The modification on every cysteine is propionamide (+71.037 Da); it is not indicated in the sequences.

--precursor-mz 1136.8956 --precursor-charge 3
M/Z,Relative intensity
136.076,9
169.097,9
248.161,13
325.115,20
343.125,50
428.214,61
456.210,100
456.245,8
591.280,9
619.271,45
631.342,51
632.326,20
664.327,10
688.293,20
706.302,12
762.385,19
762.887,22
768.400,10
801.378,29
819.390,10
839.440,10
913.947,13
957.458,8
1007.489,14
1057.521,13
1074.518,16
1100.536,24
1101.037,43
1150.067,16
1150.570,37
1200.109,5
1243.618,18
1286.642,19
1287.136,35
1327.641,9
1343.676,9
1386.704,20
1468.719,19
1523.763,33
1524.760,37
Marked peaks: {"b5-NH3+": 456.210, "y6+": 631.342, "b4-NH3+": 343.125, "b6-NH3+": 619.271, "y21++": 1101.037, "y22++": 1150.570, "y14+ iso1": 1524.760, "y25++": 1287.136, "y14+": 1523.763, "y14++ iso1": 762.887, "y14++": 762.385, "y28++": 1468.719, "y24++": 1243.618, "y2+": 248.161, "y20++": 1057.521, "y17++": 913.947, "b7-NH3+": 706.302, "b8-NH3+": 819.390, "y12++": 664.327, "y8+": 839.440, "y7+": 768.400, "y12+": 1327.641, "y26++": 1343.676, "immonium Y": 136.076, "int(PA)": 169.097, "y18++": 957.458, "y23++": 1200.109}
Top hit: QSSGLYSLSSVVSVTSSSQ[Deamidated]PVTCNVAHPATNTK, 85%; QSSGLYSLSSVVSVTSSSQPVTCN[Deamidated]VAHPATNTK, 5%
Chemical formula: C143H234N40O54S
Calculated mass: 3407.6515 Da
Share of listed intensity explained: 70%
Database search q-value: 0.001
Measured neutral mass: 3407.665 Da

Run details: The specimen is from Homo sapiens. Sample details: strain: LX-2; material: cell lysate; treatment: TGF-β1. The proteins were cleaved with trypsin. Which instrument and fragmentation? Q Exactive and HCD.